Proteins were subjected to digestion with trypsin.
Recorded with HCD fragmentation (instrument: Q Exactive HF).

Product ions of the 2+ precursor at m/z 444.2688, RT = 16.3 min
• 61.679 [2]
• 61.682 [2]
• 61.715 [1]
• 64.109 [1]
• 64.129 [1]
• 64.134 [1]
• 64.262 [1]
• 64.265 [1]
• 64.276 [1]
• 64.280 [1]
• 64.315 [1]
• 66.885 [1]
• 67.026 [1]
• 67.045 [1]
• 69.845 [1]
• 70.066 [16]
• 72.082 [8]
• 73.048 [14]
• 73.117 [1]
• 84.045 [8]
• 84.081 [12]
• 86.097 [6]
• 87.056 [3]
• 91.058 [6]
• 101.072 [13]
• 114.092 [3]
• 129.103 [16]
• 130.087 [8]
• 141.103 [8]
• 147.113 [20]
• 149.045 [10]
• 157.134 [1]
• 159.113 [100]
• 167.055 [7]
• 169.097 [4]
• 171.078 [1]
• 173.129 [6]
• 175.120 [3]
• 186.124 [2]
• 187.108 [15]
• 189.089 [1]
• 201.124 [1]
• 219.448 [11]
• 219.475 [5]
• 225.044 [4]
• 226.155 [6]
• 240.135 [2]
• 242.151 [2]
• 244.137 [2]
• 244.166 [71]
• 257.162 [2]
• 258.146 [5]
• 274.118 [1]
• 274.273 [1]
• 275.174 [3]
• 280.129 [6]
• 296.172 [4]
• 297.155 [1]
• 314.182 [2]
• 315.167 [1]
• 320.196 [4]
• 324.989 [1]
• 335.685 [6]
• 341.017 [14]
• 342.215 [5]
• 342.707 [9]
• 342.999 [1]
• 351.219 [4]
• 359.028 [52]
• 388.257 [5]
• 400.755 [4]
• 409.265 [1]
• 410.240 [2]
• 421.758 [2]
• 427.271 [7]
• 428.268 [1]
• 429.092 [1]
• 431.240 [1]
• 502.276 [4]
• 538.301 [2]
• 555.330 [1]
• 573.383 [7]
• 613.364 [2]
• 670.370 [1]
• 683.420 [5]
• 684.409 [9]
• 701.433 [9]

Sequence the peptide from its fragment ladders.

A neutral mass of 886.523 Da follows from the precursor at m/z 444.2688 with charge 2+.

From the C-terminus, the y series, with water plus one proton (19.018) as its origin:
y1 147.113: +128.095 = K
y2 275.174: +128.061 = Q
y3 388.257: +113.083 = L/I
y? 701.433: +313.176 = a gap (residues unknown)
Step from the last y ion to MH+: 186.10 = maybe W, or S + V; order not shown

b series (read from the N-terminus; start 1.007, a proton):
b2 187.108: +186.101 = maybe S + V; order not shown
b3 315.167: +128.059 = Q
b? 613.364: +298.197 = a gap (residues unknown)
MH+ - H2O - last b ion: 256.16 = maybe K + Q; order not shown

b 315.167 plus y 388.257 differs from the neutral mass plus two protons by 185.11 = K(+57.02)

Partial sequence: <gap 186.101>QK[Carbamidomethyl]LQK. Mass does not tell L from I, so L stands for either.

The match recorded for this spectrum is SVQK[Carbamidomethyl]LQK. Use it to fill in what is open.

The gap of 186.101 is SV, calculated 186.100.
Calculated mass 886.524 Da; observed 886.523 Da.

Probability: 90%
Marked peaks:
159.113 a2
147.113 y1
129.103 y1-18
187.108 b2
101.072 imm. Q
84.081 imm. K-17
701.433 y5
342.707 y5-17(2+)
684.409 y5-17
84.045 imm. Q-17
72.082 imm. V
130.087 y1-17
427.271 internal QK[Carbamidomethyl]L
86.097 imm. L/I
388.257 y3
258.146 y2-17
169.097 b2-18
400.755 y6(2+)
351.219 y5(2+)
275.174 y2
257.162 y2-18
613.364 b5
555.330 internal QK[Carbamidomethyl]LQ
315.167 b3
297.155 b3-18